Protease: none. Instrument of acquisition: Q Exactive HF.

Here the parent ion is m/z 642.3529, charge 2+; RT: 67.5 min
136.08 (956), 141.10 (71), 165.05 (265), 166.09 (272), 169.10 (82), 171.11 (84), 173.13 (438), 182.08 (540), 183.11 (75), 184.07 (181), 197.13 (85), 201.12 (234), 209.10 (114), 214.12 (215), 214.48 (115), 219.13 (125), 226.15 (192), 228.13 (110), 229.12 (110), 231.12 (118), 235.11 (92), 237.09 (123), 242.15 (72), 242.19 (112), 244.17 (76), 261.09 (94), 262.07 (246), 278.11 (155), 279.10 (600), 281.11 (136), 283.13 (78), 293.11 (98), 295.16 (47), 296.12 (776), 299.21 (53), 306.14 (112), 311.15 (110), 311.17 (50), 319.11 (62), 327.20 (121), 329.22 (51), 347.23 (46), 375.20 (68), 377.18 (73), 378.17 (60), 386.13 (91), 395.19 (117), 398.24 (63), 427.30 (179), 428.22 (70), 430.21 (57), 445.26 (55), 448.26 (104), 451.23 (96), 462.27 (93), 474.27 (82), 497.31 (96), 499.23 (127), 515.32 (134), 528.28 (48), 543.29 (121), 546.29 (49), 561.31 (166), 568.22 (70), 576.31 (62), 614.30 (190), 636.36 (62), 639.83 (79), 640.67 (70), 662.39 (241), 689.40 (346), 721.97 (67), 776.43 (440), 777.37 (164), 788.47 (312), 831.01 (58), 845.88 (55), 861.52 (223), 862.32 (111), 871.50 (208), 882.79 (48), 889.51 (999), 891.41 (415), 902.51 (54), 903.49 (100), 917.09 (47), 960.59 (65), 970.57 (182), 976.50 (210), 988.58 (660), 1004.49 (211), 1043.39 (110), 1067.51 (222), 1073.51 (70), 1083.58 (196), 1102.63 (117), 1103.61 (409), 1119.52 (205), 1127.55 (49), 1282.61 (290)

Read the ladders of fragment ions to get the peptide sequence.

Given a precursor m/z of 642.3529 and a charge of 2+, the neutral mass equals 1282.691 Da.

y series from the C-terminal end, starting value H2O + H+ (19.018):
y1 182.08: +163.06 = Y
y2 296.12: +114.04 = N
y3 395.19: +99.07 = V
y ion 1083.58: +688.39 = a gap (residues unknown)
Between the last y ion and the whole peptide (MH+): 200.12 = possibly L/I + S, or T + V

With a proton (1.007) as the starting point, the b ladder from the N-terminus reads:
b2 201.12: +200.11 = possibly L/I + S, or T + V
b3 329.22: +128.10 = K
b5 515.32: +186.10 = possibly S + V
b6 662.39: +147.07 = F
b ion 776.43: +114.04 = maybe N, or G + G
b ion 889.51: +113.08 = L/I
b ion 988.58: +99.07 = V
b ion 1102.63: +114.05 = N
Difference between MH+ less water and the last b ion: 163.06 = Y

These steps get as far as {200.11}K{186.10}F{114.04}LVNY, leaving the gaps open. L is written for L/I.

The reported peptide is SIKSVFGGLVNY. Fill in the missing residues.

200.11: SI, 200.116 by calculation
186.10: SV, 186.100 by calculation
114.04: GG, 114.043 by calculation
The whole peptide comes to 1282.692 Da, against 1282.691 measured.

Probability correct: 0.99
Assigned peaks: 182.08 y1 | 296.12 y2 | 395.19 y3 | 1083.58 y10 | 201.12 b2 | 329.22 b3 | 515.32 b5 | 662.39 b6 | 776.43 b8 | 889.51 b9 | 445.26 b9^2+ | 988.58 b10 | 1102.63 b11 | 278.11 y2-H2O | 279.10 y2-NH3 | 377.18 y3-H2O | 378.17 y3-NH3 | 183.11 b2-H2O | 398.24 b4-H2O | 497.31 b5-H2O | 871.50 b9-H2O | 970.57 b10-H2O | 173.13 a2 | 861.52 a9 | 960.59 a10 | 171.11 internal GL | 214.12 internal VN | 228.13 internal GGL | 242.19 internal IK | 327.20 internal LVN | 375.20 internal FGGL | 462.27 internal KSVF | 136.08 Imm-Y